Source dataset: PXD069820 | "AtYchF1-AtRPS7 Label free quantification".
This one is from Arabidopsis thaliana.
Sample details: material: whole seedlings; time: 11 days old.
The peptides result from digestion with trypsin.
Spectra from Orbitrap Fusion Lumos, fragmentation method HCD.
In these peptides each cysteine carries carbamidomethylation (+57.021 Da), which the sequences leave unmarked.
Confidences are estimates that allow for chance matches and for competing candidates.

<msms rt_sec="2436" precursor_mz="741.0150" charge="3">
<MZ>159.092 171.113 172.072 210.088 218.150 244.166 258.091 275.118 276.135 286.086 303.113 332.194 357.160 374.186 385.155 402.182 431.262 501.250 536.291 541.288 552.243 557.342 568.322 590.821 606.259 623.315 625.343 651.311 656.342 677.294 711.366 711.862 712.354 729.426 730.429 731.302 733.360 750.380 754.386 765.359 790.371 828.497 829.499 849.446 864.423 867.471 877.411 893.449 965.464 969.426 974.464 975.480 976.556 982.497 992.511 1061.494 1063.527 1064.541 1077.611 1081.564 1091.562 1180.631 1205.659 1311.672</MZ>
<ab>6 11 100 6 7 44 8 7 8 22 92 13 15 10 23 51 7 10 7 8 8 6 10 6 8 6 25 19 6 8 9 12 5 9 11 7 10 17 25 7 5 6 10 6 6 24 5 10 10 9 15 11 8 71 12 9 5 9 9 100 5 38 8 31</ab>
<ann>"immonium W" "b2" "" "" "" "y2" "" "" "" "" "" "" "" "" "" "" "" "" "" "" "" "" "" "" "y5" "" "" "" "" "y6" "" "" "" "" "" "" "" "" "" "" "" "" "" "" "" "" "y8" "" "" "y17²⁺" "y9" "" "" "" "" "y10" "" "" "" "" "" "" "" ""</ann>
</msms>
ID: GLLGWDETCKSPSLASCDPK
Probability: 0.90
PTMs: only the fixed ones
Formula: C94H149N25O33S2
Mass error: +1.8 ppm
Matched intensity: 11%
Neutral mass: 2220.023 Da
Looks chimeric with: FQQTFVTAPATLR (2+, m/z 740.40): b2 276.14, y5 557.34, y7 729.43, y8 828.50, b10 1091.56